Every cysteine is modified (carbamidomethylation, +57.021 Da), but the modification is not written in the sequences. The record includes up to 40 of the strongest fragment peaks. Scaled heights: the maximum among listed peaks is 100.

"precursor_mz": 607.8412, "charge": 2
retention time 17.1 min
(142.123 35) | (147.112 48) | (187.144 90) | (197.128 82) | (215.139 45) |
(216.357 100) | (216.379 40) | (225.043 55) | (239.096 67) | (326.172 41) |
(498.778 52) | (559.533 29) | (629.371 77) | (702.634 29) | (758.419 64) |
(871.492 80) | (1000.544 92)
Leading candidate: LTELESRPAAK (0.99)
PTMs: none
Formula: C52H91N15O18
Calculated monoisotopic mass: 1213.6667 Da
Precursor mass error: +1.0 ppm
Share of listed intensity explained: 60%
Bond coverage: 5 of 10
Protein match: Acetyl-CoA carboxylase (CUT6, A0A9P8NP38)
Observed mass: 1213.668 Da
Peak annotations: y1 147.11 | a2 187.14 | b2-H2O 197.13 | b2 215.14 | b3-H2O 326.17 | y6 629.37 | y7 758.42 | y8 871.49 | y9 1000.54

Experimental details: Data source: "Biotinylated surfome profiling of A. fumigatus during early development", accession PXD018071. Sample source (organism): Aspergillus fumigatus CEA10. The sample: strain: CEA10; extract: SDS buffer extract. The digest was prepared with trypsin. Acquisition was done on Q Exactive HF.